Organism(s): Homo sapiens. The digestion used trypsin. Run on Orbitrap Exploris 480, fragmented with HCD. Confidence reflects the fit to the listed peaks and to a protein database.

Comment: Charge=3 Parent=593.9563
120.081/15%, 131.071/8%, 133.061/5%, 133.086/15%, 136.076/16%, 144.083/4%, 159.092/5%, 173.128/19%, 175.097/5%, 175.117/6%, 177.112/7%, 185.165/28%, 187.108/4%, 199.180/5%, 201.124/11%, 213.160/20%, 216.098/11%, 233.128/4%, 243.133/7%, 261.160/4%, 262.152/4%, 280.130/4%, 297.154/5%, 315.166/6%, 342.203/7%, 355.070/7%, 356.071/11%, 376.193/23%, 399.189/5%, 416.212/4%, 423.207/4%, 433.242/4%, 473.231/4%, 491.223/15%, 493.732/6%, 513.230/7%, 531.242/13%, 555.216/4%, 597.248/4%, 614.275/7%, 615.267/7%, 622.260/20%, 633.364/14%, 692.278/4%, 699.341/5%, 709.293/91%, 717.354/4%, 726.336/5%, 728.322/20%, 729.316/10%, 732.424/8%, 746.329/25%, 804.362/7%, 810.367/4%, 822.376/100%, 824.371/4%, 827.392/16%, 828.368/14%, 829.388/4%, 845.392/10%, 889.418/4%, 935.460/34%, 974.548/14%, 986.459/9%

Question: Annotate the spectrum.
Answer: 175.117 y1 +R, 262.152 y2 +S, 376.193 y3 +N, 491.223 y4 +D, 622.260 y5 +M, 709.293 y6 +S, 822.376 y7 +L, 935.460 y8 +I, 216.098 b2 +QS, 315.166 b3 +V, 416.212 b4 +T, 531.242 b5 +D, 746.329 b7 +TN, 845.392 b8 +V, 692.278 y6-NH3, 804.362 y7-H2O, 297.154 b3-H2O, 399.189 b4-NH3, 513.230 b5-H2O, 614.275 b6-H2O, 615.267 b6-NH3, 728.322 b7-H2O, 729.316 b7-NH3, 827.392 b8-H2O, 828.368 b8-NH3, 173.128 internal-VT-CO, 185.165 internal-VI-CO, 187.108 internal-SV, 201.124 internal-VT, 213.160 internal-VI

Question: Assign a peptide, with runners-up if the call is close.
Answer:
1. QSVTDTNVILSMDNSR (very strong, 99%)

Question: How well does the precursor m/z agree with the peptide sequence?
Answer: The m/z should be 593.9562 in theory, so the error is +0.1 ppm.

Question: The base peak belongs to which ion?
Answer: m/z: 822.376 | Ion: y7 | Description: the last 7 residues (LSMDNSR), charge 1+

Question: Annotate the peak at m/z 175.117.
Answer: The m/z 175.117 peak is y1, meaning the last residue (R), charge 1+.

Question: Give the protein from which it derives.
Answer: Keratin, type II cytoskeletal 2 epidermal (KRT2, P35908), residues 326 to 341.